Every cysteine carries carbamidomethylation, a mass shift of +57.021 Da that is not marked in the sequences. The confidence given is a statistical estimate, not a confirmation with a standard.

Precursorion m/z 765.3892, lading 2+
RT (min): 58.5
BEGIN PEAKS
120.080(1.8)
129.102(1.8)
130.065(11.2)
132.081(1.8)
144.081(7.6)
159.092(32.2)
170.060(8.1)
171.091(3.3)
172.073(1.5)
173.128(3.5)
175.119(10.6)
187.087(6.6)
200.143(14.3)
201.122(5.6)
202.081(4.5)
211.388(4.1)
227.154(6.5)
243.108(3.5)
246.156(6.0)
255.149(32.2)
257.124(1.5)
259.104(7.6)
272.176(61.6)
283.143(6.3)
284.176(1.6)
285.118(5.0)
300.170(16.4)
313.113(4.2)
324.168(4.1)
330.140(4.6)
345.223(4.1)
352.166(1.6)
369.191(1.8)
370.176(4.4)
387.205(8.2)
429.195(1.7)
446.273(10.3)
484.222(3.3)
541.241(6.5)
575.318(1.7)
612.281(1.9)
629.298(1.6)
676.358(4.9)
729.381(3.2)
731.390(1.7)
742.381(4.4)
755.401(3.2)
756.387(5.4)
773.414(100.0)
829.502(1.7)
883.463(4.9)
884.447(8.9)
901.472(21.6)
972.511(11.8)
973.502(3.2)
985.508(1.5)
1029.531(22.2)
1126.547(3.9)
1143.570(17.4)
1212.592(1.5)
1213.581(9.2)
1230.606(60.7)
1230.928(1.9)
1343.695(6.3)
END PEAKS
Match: WLSNGAQPTETVAR (almost certain, 99%)
Modified residues: none | Error: +0.3 ppm | Cleavages seen: 13 of 13 | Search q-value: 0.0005 | Measured neutral mass: 1528.764 Da
Interpreted peaks: y1 = 175.119; y2 = 246.156; y3 = 345.223; y4 = 446.273; y5 = 575.318; y6 = 676.358; y7 = 773.414; y8 = 901.472; y9 = 972.511; y10 = 1029.531; y11 = 1143.570; y12 = 1230.606; y13 = 1343.695; b2 = 300.170; b3 = 387.205; b6 = 629.298; y7-H2O = 755.401; y8-H2O = 883.463; y8-NH3 = 884.447; y11-NH3 = 1126.547; y12-H2O = 1212.592; y12-NH3 = 1213.581; b3-H2O = 369.191; b4-NH3 = 484.222; b5-NH3 = 541.241; b6-NH3 = 612.281; a2 = 272.176; precursor-H2O^2 = 756.387; int. NG = 172.073; int. LS-CO = 173.128; int. LS = 201.122; int. SN = 202.081; int. NGA = 243.108; int. GAQ = 257.124; int. SNG = 259.104; int. SNGA = 330.140; int. PTET = 429.195; immonium W = 159.092

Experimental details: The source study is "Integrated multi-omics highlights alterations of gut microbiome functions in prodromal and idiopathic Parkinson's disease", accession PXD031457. Sample details: organism: human gut metagenome; material: feces; clinical group: idiopathic REM sleep behaviour disorder. enzyme=trypsin. Tandem mass spectra were obtained on Q Exactive HF.